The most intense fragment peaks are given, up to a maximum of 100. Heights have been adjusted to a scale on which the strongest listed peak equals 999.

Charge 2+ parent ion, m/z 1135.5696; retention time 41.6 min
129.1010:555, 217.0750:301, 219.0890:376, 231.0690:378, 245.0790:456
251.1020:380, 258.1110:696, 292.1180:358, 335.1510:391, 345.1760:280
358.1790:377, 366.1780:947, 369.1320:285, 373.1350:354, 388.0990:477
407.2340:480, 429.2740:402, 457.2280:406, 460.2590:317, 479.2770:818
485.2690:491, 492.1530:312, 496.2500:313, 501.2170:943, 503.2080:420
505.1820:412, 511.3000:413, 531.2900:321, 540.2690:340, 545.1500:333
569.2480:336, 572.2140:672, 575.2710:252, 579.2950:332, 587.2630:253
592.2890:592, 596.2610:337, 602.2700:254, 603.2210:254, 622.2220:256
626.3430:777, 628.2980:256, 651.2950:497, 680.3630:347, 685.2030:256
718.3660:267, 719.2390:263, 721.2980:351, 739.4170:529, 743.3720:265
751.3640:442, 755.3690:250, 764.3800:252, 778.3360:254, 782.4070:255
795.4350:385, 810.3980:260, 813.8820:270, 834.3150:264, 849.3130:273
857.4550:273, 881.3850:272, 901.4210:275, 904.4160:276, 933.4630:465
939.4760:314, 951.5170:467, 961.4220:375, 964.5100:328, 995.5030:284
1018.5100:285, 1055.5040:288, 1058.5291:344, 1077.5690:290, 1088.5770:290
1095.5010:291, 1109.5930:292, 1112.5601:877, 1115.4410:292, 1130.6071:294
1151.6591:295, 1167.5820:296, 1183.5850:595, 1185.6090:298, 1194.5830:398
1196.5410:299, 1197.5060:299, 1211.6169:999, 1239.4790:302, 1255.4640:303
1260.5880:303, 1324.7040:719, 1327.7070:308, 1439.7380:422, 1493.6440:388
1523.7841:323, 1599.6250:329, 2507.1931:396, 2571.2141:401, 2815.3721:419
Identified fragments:
  511.30 b4
  626.34 b5
  739.42 b6
  904.42 b16-H2O++
  1055.50 b9
  1095.50 b10-NH3
  1112.56 b10
  1194.58 b11-NH3
  1211.62 b11
  1324.70 b12
  1439.74 b13
Shortlist: {"FILHDINSDGVLDEQELEAL": "90%"}
PTMs: none; Share of listed intensity explained: 16%; Backbone bonds with an ion: 8 of 19; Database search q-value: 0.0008; Protein match: Nucleobindin-1 (NUCB1, Q02818); Position in protein: 249-268; Order taken from the database: F1-H4, N7-D9, E14-L20

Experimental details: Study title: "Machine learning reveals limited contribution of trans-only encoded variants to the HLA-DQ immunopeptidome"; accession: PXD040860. Species of origin: Homo sapiens. Experimental condition: run type: fraction series; strain: IHW09063; material: HLA-homozygous B lymphoblastoid cells; medium: RPMI with 15% fetal bovine serum and sodium pyruvate; extract: HLA-DQ-bound peptides (SPVL3 antibody affinity eluate); fraction: RP-HPLC fraction 25. Enzyme field: none; sample not digested. The experiment used TripleTOF 5600 as its mass spectrometer.